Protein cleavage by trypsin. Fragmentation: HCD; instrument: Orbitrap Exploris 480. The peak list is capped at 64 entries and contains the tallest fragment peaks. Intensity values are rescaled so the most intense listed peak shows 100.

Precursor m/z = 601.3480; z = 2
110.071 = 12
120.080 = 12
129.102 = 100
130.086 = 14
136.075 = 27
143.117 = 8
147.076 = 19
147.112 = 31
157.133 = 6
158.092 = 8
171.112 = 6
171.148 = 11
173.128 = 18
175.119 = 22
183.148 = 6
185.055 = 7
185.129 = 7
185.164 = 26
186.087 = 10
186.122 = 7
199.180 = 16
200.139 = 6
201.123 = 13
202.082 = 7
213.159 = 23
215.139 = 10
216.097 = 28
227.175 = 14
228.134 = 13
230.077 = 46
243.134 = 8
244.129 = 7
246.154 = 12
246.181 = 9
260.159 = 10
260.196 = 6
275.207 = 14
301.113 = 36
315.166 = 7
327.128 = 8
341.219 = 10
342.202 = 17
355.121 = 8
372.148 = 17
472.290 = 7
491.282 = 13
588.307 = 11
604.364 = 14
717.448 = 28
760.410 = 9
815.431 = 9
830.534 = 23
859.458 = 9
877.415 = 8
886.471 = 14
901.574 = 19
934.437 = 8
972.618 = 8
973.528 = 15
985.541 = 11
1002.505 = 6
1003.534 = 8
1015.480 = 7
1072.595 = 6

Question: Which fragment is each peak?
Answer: 147.112 y1, 275.207 y2, 491.282 y4, 604.364 y5, 717.448 y6, 830.534 y7, 901.574 y8, 230.077 b2, 301.113 b3, 372.148 b4, 129.102 y1-H2O, 130.086 y1-NH3, 355.121 b4-NH3, 202.082 a2

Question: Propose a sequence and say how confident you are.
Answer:
* DNAAILITDKK - highly likely